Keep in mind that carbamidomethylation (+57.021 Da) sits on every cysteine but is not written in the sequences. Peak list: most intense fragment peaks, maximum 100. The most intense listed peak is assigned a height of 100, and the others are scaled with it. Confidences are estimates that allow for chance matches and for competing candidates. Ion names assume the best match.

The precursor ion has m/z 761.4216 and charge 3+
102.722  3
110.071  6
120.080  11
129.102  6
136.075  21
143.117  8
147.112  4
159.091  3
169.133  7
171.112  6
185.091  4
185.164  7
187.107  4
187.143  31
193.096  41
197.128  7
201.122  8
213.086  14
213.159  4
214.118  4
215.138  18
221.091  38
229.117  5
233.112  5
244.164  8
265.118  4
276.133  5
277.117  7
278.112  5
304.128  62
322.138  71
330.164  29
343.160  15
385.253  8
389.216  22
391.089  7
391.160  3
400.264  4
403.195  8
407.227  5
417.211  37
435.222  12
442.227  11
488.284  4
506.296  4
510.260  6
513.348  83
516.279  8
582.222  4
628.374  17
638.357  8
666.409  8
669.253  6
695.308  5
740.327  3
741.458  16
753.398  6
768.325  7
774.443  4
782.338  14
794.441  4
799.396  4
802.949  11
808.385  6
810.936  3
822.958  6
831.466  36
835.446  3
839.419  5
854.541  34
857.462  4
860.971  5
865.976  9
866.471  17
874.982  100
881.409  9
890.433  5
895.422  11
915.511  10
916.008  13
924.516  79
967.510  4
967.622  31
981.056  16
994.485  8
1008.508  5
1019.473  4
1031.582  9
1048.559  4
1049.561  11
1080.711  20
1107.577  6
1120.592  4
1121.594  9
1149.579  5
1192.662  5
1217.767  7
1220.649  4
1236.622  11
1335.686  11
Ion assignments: 110.071 [Imm-H] | 129.102 [y1-H2O+] | 136.075 [Imm-Y] | 147.112 [y1+] | 185.164 [int. IV-CO] | 187.107 [int. VS] | 187.143 [int. TI-CO] | 193.096 [a2+] | 197.128 [int. TI-H2O] | 201.122 [int. LD-CO] | 213.159 [int. IV] | 215.138 [int. TI] | 221.091 [b2+] | 229.117 [int. LD] | 244.164 [y2+] | 265.118 [int. YT] | 304.128 [b3-H2O+] | 322.138 [b3+] | 400.264 [y3+] | 407.227 [a4+] | 417.211 [b4-H2O+] | 435.222 [b4+] | 513.348 [y4+] | 516.279 [b5-H2O+] | 628.374 [y5+] | 666.409 [y11++] | 741.458 [y6+] | 774.443 [y13++] | 794.441 [y14-NH3++] | 802.949 [y14++] | 822.958 [y15-NH3++] | 831.466 [y15++] | 854.541 [y7+] | 865.976 [y16-H2O++] | 866.471 [y16-NH3++] | 874.982 [y16++] | 915.511 [y17-H2O++] | 916.008 [y17-NH3++] | 924.516 [y17++] | 967.622 [y8+] | 981.056 [y18++] | 1031.582 [y19++] | 1080.711 [y9+] | 1217.767 [y10+]
Leading candidate: GYTIVSGGTDNHLILLDLRPK - 99%
PTMs: none
Elemental formula: C102H168N28O31
Calculated mass: 2281.2430 Da
Bond coverage: 18 of 20
Protein match: Serine hydroxymethyltransferase (LOC116295461, A0A6P8HUZ8)
Residues: 359-379
Measured neutral mass: 2281.243 Da

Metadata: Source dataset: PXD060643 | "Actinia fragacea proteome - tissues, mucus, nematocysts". This one is from Actinia fragacea. enzyme=trypsin. Spectra were acquired by HCD fragmentation; the instrument was Q Exactive HF.